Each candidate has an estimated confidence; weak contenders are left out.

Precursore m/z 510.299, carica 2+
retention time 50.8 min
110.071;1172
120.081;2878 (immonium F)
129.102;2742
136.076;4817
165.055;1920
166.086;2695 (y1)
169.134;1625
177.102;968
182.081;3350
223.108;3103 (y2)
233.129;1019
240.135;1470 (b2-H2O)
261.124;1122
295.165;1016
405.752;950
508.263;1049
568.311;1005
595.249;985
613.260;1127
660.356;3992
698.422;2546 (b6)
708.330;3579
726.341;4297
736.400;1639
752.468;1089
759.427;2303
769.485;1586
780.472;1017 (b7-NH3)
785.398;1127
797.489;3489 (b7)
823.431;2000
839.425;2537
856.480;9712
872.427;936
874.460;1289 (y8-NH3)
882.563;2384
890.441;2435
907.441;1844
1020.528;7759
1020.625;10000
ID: KEKAIQVGF
How sure: very likely
Calculated monoisotopic mass: 1018.5811 Da; Share of listed intensity explained: 18%; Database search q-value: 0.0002; Protein's organism: Homo sapiens; Observed mass: 1018.583 Da; Residues whose order the peaks leave open: K1-Q6

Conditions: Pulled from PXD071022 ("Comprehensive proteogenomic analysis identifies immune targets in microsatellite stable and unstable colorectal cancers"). Species sampled: Homo sapiens. Sample details: material: primary tumor tissue (large intestine); clinical group: colorectal adenocarcinoma; extract: HLA class I peptides (W6/32 immunoprecipitation). Digestion enzyme: none used. Data acquired on Orbitrap Ascend.